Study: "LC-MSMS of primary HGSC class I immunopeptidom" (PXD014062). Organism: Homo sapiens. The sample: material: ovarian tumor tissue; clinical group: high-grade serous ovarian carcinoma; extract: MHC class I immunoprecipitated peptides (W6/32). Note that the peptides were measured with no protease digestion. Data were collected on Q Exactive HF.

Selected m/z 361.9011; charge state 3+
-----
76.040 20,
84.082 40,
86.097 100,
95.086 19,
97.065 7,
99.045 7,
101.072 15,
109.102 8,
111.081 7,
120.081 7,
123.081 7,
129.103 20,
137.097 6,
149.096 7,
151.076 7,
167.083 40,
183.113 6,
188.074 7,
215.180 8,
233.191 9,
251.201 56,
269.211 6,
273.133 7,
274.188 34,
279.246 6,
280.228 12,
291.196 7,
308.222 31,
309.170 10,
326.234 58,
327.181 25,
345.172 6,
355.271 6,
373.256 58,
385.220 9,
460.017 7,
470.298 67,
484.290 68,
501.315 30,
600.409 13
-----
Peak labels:
274.19 y2 +RV
373.26 y3 +V
501.32 y4 +Q
355.27 b3 +KLL
470.30 b4 +D
484.29 y4-17
84.08 imm(K-17)
86.10 imm(L/I)
101.07 imm(Q)
Leading candidate: KLLDLQVRV [firm, 99%]
PTMs: none | Formula: C49H90N14O13 | Cleavages seen: 5 of 8 | Protein match: Nesprin-3 (SYNE3, Q6ZMZ3) | Protein positions: 563-571 | Precursor neutral mass: 1082.681 Da | Residues the ladder does not order: K1-L3, R8-V9